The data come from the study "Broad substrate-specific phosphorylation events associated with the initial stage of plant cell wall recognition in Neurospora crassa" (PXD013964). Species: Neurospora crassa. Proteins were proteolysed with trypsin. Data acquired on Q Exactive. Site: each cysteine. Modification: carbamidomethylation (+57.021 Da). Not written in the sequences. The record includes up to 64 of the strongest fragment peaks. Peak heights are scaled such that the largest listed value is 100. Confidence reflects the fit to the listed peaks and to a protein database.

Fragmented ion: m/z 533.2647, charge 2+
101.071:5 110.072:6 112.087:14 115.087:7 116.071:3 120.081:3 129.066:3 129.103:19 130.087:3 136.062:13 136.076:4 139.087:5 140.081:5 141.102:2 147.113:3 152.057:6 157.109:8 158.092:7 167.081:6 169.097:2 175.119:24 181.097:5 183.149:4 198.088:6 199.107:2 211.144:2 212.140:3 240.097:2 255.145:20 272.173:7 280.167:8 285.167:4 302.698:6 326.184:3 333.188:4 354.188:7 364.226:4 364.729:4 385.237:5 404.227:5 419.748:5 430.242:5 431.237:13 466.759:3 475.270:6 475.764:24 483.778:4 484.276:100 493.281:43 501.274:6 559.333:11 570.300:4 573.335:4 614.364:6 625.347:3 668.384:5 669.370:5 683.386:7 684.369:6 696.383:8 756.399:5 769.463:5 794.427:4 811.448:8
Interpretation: RQS(+79.97)ALSAPR (prob. 99%)
PTMs: phosphorylation on S3
Calculated mass: 1064.5128 Da
Precursor mass error: +1.9 ppm
Cleavages seen: 5 of 8
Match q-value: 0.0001
Neutral mass: 1064.515 Da
Order taken from the database: R1-Q2, A4-L5, S6-A7
Fragment annotation: {"175.119": "y1", "272.173": "y2", "430.242": "y4", "614.364": "y6", "285.167": "b2", "157.109": "y1-18", "158.092": "y1-17", "255.145": "y2-17", "326.184": "y3-17", "683.386": "y7-98", "811.448": "y8-98", "354.188": "b3-98", "625.347": "b6-98", "696.383": "b7-98", "484.276": "prec-98(2+)", "101.071": "imm. Q", "112.087": "imm. R-17"}